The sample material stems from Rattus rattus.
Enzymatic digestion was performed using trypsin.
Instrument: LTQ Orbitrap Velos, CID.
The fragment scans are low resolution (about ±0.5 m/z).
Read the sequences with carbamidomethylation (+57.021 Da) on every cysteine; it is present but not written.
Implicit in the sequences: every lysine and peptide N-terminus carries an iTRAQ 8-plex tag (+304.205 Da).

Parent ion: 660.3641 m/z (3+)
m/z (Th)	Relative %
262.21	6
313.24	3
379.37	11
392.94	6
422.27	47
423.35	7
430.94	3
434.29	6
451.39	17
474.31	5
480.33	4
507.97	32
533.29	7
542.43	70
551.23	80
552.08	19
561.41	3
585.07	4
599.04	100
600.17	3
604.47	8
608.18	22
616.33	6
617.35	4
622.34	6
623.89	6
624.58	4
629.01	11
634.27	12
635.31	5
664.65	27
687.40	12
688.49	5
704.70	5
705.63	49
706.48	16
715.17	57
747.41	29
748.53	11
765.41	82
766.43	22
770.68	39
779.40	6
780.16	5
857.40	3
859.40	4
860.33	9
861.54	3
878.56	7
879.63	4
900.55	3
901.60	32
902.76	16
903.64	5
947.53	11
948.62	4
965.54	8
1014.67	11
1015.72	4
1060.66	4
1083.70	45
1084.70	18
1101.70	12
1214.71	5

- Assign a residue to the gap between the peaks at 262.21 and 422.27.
  The peaks are 160.06 apart, matching cysteine (C) with carbamidomethylation with residue mass 160.03.

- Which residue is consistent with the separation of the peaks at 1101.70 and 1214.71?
  The residue mass of leucine or isoleucine (L/I) is 113.08, which matches the gap of 113.01.

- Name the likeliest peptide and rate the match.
  EGLTPVLSLLTECSR [secure, 99%]

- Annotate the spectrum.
  y2 at 262.21 | y3 at 422.27 | y3 isotope at 423.35 | b1 at 434.29 | b6 2+ at 451.39 | b7 2+ at 507.97 | y4-H2O at 533.29 | b8-H2O 2+ at 542.43 | y4 at 551.23 | y4 isotope at 552.08 | b9-H2O 2+ at 599.04 | b3 at 604.47 | b9 2+ at 608.18 | y11-H2O 2+ at 629.01 | y5-H2O at 634.27 | b10 2+ at 664.65 | b4-H2O at 687.40 | b11 2+ at 715.17 | y6-H2O at 747.41 | y6-H2O isotope at 748.53 | y6 at 765.41 | y6 isotope at 766.43 | b12-H2O 2+ at 770.68 | y7 at 878.56 | y7 isotope at 879.63 | b6 at 901.60 | b6 isotope at 902.76 | y8-H2O at 947.53 | y8-H2O isotope at 948.62 | y8 at 965.54 | b7 at 1014.67 | b7 isotope at 1015.72 | b8-H2O at 1083.70 | b8-H2O isotope at 1084.70 | b8 at 1101.70 | b9 at 1214.71

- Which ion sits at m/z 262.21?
  Identity of m/z 262.21: y2 - the last 2 residues (SR), charge 1+.

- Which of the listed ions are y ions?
  y2, y3, y4, y6, y7 and y8.

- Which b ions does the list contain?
  b1, b3, b6, b7, b8, b9, b10 and b11.